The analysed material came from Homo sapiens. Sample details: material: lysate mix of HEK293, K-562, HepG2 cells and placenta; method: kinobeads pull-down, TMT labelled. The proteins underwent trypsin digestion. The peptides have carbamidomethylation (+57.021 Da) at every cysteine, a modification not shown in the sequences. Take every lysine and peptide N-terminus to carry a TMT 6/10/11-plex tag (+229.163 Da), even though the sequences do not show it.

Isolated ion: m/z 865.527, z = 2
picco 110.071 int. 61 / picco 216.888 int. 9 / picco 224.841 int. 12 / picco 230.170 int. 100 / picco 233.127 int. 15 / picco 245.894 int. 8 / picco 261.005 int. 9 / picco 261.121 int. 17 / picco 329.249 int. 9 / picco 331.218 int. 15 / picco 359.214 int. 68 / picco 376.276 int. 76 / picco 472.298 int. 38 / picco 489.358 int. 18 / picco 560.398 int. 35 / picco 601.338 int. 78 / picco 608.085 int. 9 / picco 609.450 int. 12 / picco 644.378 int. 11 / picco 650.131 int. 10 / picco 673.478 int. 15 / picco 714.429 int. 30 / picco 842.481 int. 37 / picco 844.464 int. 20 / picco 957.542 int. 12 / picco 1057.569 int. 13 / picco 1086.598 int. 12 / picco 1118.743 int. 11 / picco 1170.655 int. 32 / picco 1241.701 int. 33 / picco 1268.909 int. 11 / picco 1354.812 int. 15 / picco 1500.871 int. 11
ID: EIELQSQLALK - near certain, 99%
Chemical formula: C72[13C]8H138N16[15N]2O23
Share of listed intensity explained: 70%
Protein: Keratin, type I cytoskeletal 10 (KRT10, P13645)
Precursor neutral mass: 1729.039 Da
Peptide ends: one end was not made by the enzyme
Order not shown by the fragments: S6-Q7
Peak annotations: {"230.170": "intact tag", "331.218": "a(1)", "359.214": "b(1)", "376.276": "y(1)", "472.298": "b(2)", "489.358": "y(2)", "560.398": "y(3)", "601.338": "b(3)", "673.478": "y(4)", "714.429": "b(4)", "842.481": "b(5)", "1057.569": "b(7)", "1170.655": "b(8)", "1241.701": "b(9)", "1354.812": "y(10)-NH3"}